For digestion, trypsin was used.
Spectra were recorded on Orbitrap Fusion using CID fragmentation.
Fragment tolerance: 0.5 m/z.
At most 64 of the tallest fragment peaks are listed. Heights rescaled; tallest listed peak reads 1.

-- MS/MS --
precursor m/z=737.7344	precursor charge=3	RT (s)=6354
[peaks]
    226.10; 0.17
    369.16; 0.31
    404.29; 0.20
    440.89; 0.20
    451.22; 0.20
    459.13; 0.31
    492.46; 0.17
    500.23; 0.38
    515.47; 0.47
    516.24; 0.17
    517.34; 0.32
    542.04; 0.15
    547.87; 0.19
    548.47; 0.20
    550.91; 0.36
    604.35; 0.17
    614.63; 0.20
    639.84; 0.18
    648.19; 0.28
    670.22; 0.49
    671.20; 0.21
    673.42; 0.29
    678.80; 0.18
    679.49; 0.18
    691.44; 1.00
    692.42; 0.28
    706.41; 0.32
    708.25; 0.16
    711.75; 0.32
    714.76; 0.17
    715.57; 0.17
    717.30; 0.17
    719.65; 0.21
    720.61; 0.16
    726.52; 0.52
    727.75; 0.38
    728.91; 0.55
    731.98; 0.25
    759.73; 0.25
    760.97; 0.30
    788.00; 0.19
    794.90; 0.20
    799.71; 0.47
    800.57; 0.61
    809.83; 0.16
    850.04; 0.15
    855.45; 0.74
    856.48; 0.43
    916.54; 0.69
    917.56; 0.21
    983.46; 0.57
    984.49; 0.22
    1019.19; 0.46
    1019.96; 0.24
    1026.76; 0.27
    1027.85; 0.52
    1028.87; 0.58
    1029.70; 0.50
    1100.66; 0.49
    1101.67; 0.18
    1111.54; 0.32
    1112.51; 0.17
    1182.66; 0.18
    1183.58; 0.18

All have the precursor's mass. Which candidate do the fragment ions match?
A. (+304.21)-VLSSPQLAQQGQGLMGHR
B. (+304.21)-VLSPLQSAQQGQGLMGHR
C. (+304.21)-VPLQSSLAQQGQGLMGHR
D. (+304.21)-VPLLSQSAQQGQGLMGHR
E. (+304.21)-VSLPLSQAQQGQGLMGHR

Select A ((+304.21)-VLSSPQLAQQGQGLMGHR). Number of matched b and y ions: 19 for A, 14 for B, 17 for C, 15 for D and 13 for E.

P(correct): 0.99
Ions assigned: 369.16 = y3; 500.23 = y4; 670.22 = y6; 855.45 = y8; 983.46 = y9; 492.46 = y9++; 1111.54 = y10; 1182.66 = y11; 648.19 = y12++; 760.97 = y14++; 404.29 = b1; 517.34 = b2; 604.35 = b3; 691.44 = b4; 916.54 = b6; 1100.66 = b8; 678.80 = b10++; 1019.19 = b17++; 673.42 = b4-H2O; 731.98 = parent-H2O+++; 671.20 = y6 isotope; 692.42 = b4 isotope; 917.56 = b6 isotope; 984.49 = y9 isotope; 1101.67 = b8 isotope; 1112.51 = y10 isotope